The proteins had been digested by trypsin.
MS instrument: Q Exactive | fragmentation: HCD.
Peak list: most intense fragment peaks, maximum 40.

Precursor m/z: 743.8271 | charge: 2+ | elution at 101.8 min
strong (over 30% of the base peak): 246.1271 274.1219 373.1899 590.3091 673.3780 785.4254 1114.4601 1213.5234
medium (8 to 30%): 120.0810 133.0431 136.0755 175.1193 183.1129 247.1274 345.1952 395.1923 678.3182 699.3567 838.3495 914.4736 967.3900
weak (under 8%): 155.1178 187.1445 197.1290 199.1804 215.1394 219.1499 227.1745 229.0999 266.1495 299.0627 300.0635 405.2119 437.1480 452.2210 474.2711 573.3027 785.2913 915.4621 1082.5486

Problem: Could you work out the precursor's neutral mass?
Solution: Take the m/z, subtract 1.00728, multiply what remains by 2, and you get 1485.640 Da.

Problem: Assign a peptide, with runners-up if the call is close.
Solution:
* C[+57.0215]LVFEC[+57.0215]PENYR - 0.99

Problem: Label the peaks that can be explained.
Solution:
120.0810  immonium F
133.0431  a1
136.0755  immonium Y
175.1193  y1
246.1271  a2
274.1219  b2
345.1952  a3
373.1899  b3
437.1480  int FEC[+57.0215]
452.2210  y3
678.3182  y5
838.3495  y6
967.3900  y7
1114.4601  y8
1213.5234  y9

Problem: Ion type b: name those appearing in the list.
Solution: b2 and b3.

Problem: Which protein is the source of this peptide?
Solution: Fibulin-1 (FBLN1, F6PLV7), residues 551 to 561.

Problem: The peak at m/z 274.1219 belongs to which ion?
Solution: It is b2 at m/z 274.1219: the first 2 residues (CL), charge 1+.